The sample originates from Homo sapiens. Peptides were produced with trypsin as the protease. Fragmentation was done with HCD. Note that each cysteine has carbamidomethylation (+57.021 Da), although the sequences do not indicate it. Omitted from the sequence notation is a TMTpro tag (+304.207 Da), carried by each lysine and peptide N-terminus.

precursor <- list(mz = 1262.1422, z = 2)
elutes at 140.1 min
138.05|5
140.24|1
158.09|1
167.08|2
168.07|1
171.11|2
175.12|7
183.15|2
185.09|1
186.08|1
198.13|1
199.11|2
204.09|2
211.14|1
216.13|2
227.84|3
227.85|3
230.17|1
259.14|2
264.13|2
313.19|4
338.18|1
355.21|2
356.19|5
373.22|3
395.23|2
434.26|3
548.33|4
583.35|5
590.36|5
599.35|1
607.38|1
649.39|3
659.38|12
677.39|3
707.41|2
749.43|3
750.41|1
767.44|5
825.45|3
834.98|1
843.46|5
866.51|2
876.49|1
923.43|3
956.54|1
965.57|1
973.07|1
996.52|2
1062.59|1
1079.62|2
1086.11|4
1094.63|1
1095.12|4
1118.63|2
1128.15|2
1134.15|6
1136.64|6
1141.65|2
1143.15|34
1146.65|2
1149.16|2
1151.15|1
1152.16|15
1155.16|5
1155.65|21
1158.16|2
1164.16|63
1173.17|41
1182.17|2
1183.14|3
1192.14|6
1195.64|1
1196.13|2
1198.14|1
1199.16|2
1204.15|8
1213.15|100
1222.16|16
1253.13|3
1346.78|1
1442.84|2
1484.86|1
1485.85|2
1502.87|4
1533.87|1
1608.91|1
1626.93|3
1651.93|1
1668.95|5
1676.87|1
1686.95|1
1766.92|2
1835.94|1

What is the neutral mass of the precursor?
2522.270 Da, from (m/z − 1.00728) × 2.

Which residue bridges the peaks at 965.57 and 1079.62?
gap=114.05; residue=asparagine (N); residue mass=114.04

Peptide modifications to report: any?
Yes. Reportable: phosphorylation on S3 and phosphorylation on S5.

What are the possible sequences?
ERS(ph)PS(ph)PLRGNVVPSPLPTR
Assignment confidence: 99%

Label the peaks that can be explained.
y1 +R 175.12
y3 +PT 373.22
y5 +PL 583.35
y7 +PS 767.44
y8 +V 866.51
y9 +V 965.57
y10 +N 1079.62
y11 +G 1136.64
y14 +PLR 1502.87
y16 +PS(ph) 1766.92
b1 +E 434.26
b2 +R 590.36
y1-NH3 158.09
y2-NH3 259.14
y3-H2O 355.21
y3-NH3 356.19
y7-H2O 749.43
y7-NH3 750.41
y10-NH3 1062.59
y11-H2O 1118.63
y14-H2O 1484.86
y14-NH3 1485.85
y16-H3PO4 1668.95
y16-H3PO4++ 834.98
y17-H3PO4 1835.94
y18-H3PO4++ 996.52
b3-H3PO4 659.38
b5-H3PO4 923.43
precursor-H3PO4++ 1213.15
precursor-H2O++ 1253.13
int(NVV) 313.19
int(PSPL) 395.23

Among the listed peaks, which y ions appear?
y1, y3, y5, y7, y8, y9, y10, y11, y14 and y16.

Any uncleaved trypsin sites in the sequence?
Number missed: 2, directly after R2 and R8.

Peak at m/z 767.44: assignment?
At m/z 767.44: y7, corresponding to the last 7 residues (PSPLPTR), charge 1+.